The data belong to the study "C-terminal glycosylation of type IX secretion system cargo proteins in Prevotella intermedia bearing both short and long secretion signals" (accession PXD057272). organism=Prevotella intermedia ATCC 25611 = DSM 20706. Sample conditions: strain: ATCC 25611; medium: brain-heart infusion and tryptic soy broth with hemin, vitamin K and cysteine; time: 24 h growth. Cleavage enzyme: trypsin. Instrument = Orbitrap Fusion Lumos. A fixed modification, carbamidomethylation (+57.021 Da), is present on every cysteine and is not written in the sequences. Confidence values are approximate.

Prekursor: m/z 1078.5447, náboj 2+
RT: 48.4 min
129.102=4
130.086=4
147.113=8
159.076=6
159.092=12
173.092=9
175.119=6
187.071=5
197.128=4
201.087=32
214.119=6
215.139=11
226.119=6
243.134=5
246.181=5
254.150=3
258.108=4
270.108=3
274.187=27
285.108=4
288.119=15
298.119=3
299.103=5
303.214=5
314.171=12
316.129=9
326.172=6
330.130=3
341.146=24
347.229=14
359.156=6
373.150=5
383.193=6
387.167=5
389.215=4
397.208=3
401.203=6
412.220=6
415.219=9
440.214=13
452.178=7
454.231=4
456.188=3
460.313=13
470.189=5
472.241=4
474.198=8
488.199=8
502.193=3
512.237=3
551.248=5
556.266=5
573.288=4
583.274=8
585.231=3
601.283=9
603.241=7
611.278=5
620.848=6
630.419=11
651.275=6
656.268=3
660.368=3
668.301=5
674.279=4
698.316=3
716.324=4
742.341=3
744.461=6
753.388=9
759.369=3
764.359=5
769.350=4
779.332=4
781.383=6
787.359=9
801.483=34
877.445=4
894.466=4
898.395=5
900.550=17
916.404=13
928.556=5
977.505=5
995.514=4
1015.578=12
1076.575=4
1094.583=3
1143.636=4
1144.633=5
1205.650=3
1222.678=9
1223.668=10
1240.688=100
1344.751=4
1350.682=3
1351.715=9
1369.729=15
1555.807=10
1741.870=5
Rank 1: AELTGEWEPQDVGNGLLTVK - 99%
Molecular formula: C95H150N24O33; Mass error: -2.3 ppm; Share of listed intensity explained: 71%; Cleavages seen: 17 of 19; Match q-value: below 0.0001; Measured neutral mass: 2155.075 Da; Order taken from the database: A1-E2, G15-L16
Ions assigned: 129.102 is y1-H2O | 130.086 is y1-NH3 | 147.113 is y1 | 159.076 is int. TG | 159.092 is W immonium | 173.092 is a2 | 187.071 is int. GE | 197.128 is int. LT-H2O | 201.087 is b2 | 215.139 is int. LT | 226.119 is int. PQ | 243.134 is int. EL | 246.181 is y2 | 270.108 is int. TGE-H2O | 288.119 is int. TGE | 298.119 is int. EW-H2O | 314.171 is b3 | 316.129 is int. EW | 341.146 is int. PQD | 347.229 is y3 | 373.150 is int. GEW | 397.208 is b4-H2O | 401.203 is int. ELTG | 415.219 is b4 | 440.214 is int. PQDV | 454.231 is b5-H2O | 460.313 is y4 | 470.189 is int. EPQD | 472.241 is b5 | 474.198 is int. TGEW | 502.193 is int. GEWE | 573.288 is a6 | 583.274 is b6-H2O | 601.283 is b6 | 611.278 is int. PQDVGN | 620.848 is y12++ | 630.419 is y6 | 744.461 is y7 | 759.369 is a7 | 769.350 is b7-H2O | 787.359 is b7 | 801.483 is y8 | 898.395 is b8-H2O | 900.550 is y9 | 916.404 is b8 | 1015.578 is y10 | 1143.636 is y11 | 1144.633 is y11 isotope | 1222.678 is y12-H2O | 1223.668 is y12-NH3 | 1240.688 is y12 | 1351.715 is y13-H2O | 1369.729 is y13 | 1555.807 is y14 | 1741.870 is y16